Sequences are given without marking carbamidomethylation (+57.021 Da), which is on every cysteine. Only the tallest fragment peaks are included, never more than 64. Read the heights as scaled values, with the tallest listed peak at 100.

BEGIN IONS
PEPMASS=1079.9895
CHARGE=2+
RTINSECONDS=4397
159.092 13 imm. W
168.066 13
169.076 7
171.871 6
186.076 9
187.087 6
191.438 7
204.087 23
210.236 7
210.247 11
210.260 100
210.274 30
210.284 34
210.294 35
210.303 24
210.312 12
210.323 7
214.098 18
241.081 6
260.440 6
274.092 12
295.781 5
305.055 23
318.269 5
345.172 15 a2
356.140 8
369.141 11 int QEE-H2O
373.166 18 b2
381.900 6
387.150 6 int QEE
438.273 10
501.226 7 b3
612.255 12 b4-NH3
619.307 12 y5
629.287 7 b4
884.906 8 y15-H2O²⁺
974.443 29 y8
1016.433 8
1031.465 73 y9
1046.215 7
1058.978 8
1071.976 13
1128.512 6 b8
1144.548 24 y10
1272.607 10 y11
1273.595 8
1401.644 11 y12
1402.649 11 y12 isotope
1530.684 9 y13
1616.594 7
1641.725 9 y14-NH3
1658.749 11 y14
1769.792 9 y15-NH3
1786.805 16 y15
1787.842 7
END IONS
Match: WWQQEEQLGPEESREEV
Chance of being right: 0.99
Molecular formula: C94H135N25O34
Share of listed intensity explained: 40%
Bonds covered: 9 of 16
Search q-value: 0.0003
Protein: Secretogranin-1 (Chgb, P16014)
Position in protein: 481-497
Neutral mass: 2157.964 Da
Order taken from the database: P10-E12, S13-V17

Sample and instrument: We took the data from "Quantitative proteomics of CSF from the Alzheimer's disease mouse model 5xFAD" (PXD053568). The sample was obtained from Mus musculus. Recorded for this sample: material: cerebrospinal fluid. Protease for the digest: trypsin. Instrument: Q Exactive HF; fragmentation: HCD.